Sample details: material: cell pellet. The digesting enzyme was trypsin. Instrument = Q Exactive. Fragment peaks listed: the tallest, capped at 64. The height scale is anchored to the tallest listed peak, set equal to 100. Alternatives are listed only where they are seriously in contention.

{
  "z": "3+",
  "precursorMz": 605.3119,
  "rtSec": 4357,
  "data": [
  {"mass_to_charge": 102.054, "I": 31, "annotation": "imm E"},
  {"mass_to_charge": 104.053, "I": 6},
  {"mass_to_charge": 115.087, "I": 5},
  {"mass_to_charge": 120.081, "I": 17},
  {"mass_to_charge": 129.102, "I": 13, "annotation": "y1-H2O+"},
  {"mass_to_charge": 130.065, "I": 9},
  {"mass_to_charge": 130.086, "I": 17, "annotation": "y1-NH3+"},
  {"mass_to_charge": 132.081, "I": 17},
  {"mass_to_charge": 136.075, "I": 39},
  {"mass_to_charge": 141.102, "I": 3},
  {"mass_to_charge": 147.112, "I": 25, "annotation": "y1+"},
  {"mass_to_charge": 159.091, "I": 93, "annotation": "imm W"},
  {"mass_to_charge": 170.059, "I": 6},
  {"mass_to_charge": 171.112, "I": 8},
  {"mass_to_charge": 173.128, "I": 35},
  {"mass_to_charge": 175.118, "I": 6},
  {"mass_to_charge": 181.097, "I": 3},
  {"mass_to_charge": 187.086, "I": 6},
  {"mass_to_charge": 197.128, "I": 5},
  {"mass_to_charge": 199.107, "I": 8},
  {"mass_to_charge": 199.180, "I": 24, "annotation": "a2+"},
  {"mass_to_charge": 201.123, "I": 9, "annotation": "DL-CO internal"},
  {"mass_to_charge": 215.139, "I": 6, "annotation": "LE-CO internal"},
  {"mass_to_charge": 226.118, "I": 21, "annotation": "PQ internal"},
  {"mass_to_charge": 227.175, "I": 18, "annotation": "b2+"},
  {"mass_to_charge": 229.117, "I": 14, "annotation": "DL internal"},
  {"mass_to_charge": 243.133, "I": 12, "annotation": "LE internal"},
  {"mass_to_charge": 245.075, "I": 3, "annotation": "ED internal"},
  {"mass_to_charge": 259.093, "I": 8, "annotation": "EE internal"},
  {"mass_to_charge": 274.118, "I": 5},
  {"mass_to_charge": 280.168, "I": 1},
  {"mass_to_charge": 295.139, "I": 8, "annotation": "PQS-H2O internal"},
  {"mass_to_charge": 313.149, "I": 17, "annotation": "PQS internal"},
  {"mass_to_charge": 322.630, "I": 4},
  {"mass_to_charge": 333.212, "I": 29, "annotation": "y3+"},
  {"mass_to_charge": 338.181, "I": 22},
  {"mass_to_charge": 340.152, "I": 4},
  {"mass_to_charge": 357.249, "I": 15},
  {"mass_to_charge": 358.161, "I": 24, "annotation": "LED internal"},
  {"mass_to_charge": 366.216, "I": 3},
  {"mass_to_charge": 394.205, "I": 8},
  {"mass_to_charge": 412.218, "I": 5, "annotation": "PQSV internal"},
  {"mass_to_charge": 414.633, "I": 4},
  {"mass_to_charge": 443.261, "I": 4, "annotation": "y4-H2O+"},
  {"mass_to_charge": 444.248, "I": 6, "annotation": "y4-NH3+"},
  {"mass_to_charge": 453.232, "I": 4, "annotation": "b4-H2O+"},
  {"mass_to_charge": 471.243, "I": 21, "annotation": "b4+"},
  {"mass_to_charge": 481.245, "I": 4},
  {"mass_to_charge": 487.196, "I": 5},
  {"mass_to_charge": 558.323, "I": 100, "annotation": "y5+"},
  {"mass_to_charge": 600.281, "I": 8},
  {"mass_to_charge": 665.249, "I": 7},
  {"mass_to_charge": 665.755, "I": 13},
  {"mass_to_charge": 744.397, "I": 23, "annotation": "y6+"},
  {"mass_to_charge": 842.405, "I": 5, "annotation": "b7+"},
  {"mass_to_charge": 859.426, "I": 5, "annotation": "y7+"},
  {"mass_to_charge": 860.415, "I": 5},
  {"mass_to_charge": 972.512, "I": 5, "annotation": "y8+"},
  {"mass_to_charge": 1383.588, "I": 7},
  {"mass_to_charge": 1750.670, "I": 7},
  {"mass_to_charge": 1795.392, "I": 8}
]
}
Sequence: LLEDLEELDWPQSVK - 0.99
Modifications: none
Monoisotopic mass: 1812.9145 Da
Precursor error: -0.4 ppm
Matched intensity: 65%
Bond coverage: 8 of 14
Source protein: Leucine--tRNA ligase (leuS, A0AA87NR26)
Residues: 204-218
Neutral mass: 1812.914 Da